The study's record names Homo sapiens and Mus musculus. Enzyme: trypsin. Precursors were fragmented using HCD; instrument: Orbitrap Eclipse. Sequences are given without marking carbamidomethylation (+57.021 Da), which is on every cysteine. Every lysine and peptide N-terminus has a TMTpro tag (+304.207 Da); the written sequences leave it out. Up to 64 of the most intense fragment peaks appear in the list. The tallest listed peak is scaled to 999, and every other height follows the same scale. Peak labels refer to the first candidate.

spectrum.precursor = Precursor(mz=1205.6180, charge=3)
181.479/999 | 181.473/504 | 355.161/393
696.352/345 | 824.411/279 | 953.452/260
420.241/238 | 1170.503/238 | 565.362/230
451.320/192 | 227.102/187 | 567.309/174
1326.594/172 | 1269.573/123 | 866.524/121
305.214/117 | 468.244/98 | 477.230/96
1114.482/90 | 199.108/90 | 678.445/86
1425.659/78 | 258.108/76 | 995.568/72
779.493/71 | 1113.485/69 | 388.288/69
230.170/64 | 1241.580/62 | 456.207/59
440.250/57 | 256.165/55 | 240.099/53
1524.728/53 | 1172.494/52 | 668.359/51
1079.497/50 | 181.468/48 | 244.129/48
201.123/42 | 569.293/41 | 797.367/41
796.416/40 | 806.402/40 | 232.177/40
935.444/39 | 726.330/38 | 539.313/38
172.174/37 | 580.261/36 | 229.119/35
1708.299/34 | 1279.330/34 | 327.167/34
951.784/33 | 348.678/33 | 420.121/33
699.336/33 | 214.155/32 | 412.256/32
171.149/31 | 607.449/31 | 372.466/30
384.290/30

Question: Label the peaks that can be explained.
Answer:
y(1)	451.320
y(2)	565.362
y(3)	678.445
y(4)	779.493
y(5)	866.524
y(6)	995.568
b(1)	420.241
b(2)	567.309
b(3)	696.352
b(4)	824.411
b(5)	953.452
b(6)	1113.485
b(7)	1170.503
b(8)	1269.573
b(9)	1326.594
b(10)	1425.659
b(11)	1524.728
b(4)-H2O	806.402
b(5)-H2O	935.444
a(2)	539.313
a(3)	668.359
a(4)	796.416
a(8)	1241.580
int. TP	199.108
int. VT	201.123
int. PE	227.102
int. VE	229.119
int. EQ-H2O	240.099
int. VGV	256.165
int. EQ	258.108
int. PEQ	355.161
int. TPEQ	456.207
int. PEQI	468.244
int. PEQIEE	726.330
intact tag	305.214
b(6) M+1	1114.482

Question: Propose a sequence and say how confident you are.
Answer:
- DFEQECGVGVVVTPEQIEEAVESTINK	almost certain